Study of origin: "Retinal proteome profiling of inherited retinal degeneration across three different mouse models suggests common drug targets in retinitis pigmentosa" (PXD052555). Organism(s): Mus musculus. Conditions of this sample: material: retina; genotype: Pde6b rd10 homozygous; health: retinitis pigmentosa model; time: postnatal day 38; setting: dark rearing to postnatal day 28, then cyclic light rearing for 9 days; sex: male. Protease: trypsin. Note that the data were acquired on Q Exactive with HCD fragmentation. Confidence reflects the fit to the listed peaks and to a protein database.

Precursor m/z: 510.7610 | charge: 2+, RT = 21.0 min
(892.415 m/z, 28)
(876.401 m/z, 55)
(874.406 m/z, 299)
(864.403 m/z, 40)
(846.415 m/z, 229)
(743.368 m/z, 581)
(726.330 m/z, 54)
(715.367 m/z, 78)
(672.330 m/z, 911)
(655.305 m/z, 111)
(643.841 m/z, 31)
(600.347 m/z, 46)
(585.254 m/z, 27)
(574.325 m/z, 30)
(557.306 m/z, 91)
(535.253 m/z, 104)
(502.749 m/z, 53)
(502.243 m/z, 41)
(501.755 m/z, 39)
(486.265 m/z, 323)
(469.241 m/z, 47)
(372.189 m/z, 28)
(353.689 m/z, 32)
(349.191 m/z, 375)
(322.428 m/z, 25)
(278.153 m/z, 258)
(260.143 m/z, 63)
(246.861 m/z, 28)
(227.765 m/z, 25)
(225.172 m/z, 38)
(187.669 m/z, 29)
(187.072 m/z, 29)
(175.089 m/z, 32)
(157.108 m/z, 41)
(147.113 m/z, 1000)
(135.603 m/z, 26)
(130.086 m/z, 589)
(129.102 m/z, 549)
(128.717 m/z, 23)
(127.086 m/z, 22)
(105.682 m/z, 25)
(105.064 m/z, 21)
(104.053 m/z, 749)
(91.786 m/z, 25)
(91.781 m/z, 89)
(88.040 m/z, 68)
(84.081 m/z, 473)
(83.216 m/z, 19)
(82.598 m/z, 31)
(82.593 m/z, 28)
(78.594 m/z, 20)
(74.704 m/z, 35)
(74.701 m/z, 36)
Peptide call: RLTDADAMK (high, 99%)
Modified residues: none | Molecular formula: C41H73N13O15S | Theoretical neutral mass: 1019.5070 Da | Mass error: +0.5 ppm | Intensity explained: 87% | Bonds covered: 6 of 8 | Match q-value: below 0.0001 | Order not fixed by the main ion series: L2-D4
What each peak is: 147.113 = y1, 672.330 = b6, 104.053 = Imm-M, 130.086 = y1-NH3, 743.368 = b7, 129.102 = y1-H2O, 84.081 = Imm-K-NH3, 349.191 = y3, 486.265 = b4, 874.406 = b8, 278.153 = y2, 846.415 = a8, 655.305 = b6-NH3, 535.253 = y5, 557.306 = b5, 88.040 = Imm-D, 260.143 = y2-H2O, 469.241 = b4-NH3, 502.243 = precursor-NH3^2+, 864.403 = y8, 501.755 = precursor-H2O^2+, 187.072 = int. DA, 372.189 = b7^2+